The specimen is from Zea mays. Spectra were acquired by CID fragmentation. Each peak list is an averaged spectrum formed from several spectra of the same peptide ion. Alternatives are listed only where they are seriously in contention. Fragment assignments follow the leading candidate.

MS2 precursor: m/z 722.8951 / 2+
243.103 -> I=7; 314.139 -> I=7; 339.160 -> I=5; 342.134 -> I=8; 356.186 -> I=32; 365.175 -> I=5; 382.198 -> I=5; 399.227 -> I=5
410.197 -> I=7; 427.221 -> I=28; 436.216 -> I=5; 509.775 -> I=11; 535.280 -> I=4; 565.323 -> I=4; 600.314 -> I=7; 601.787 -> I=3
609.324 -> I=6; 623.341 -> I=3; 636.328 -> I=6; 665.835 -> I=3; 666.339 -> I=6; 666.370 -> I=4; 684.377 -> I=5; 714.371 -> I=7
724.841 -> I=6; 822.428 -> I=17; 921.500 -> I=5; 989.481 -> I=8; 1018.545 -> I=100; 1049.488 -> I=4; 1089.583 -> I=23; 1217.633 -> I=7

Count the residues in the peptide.
Number of residues: 14.

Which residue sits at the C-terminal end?
The residue is lysine (K).

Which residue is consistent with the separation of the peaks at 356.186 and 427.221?
The gap equals 71.035 and corresponds to alanine (A), which has a residue mass of 71.037.

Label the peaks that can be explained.
internal NQ 243.103 | internal NQA 314.139 | b3-NH3 339.160 | b3 356.186 | a4 399.227 | b4-NH3 410.197 | b4 427.221 | y4 436.216 | y10 2+ 509.775 | y5 535.280 | y12-H2O 2+ 600.314 | y12 2+ 609.324 | b6 623.341 | y6 636.328 | y13 2+ 666.339 | precursor-NH3 2+ 714.371 | y8 822.428 | y9 921.500 | y10 1018.545 | y11 1089.583 | y12 1217.633

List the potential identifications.
INQAPVVSTVTMGK
Confidence: 99%

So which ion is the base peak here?
m/z 1018.545, ion y10, the last 10 residues (PVVSTVTMGK), charge 1+.